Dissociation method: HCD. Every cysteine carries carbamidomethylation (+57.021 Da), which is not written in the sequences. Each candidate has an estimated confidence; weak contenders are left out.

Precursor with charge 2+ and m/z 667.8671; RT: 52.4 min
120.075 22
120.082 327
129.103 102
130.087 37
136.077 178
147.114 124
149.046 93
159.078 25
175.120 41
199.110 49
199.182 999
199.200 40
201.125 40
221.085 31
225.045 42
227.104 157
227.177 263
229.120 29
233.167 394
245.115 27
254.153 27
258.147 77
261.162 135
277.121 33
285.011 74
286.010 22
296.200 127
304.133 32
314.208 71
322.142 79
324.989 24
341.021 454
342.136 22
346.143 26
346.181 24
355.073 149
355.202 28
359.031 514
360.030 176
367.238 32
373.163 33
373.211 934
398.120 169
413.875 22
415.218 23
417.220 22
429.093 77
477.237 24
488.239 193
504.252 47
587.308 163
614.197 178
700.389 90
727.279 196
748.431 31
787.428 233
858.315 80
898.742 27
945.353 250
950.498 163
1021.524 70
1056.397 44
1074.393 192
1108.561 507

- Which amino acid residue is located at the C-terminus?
  K, lysine.

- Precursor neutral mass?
  Computed: 1333.720 Da. Method: (m/z − 1.00728) × 2.

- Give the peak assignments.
  147.11 (y1), 373.21 (y3), 488.24 (y4), 587.31 (y5), 700.39 (y6), 787.43 (y7), 950.50 (y8), 1021.52 (y9), 1108.56 (y10), 227.18 (b2), 314.21 (b3), 748.43 (b7), 129.10 (y1-H2O), 130.09 (y1-NH3), 258.15 (y2-H2O), 355.20 (y3-H2O), 296.20 (b3-H2O), 367.24 (b4-H2O), 199.18 (a2), 159.08 (int(SA)), 199.11 (int(PE-CO)), 201.13 (int(IS)), 227.10 (int(PE)), 304.13 (int(SAY-H2O)), 322.14 (int(SAY)), 136.08 (Imm-Y)

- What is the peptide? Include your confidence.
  {"LISAYSLVDPEK": 0.99}

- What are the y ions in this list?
  y1, y3, y4, y5, y6, y7, y8, y9 and y10.

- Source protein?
  Signal recognition particle subunit SRP72 (SRP72, O76094), residues 487 to 498.